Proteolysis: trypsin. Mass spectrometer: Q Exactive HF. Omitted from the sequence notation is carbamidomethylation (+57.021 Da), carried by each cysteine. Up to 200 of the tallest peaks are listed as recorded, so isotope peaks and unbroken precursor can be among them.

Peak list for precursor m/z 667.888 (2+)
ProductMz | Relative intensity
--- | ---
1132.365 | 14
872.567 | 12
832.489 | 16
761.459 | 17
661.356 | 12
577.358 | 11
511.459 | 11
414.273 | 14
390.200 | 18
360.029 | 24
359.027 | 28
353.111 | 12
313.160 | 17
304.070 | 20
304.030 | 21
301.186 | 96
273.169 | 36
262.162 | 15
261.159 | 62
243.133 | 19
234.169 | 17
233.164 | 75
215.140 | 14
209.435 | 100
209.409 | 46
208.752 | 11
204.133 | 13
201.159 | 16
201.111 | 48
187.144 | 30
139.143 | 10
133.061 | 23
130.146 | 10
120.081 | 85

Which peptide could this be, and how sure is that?
FLELALYALPGK - 99%

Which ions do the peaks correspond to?
y2 at 204.133, y3 at 301.186, y4 at 414.273, y7 at 761.459, y8 at 832.489, b2 at 261.159, b3 at 390.200, a2 at 233.164, internal LE-CO at 215.140, internal LE at 243.133, Imm-F at 120.081, a2 M+1 at 234.169, b2 M+1 at 262.162

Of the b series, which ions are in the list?
b2 and b3.

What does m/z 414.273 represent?
What appears at m/z 414.273 is y4, namely the last 4 residues (LPGK), charge 1+.

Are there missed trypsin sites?
Zero.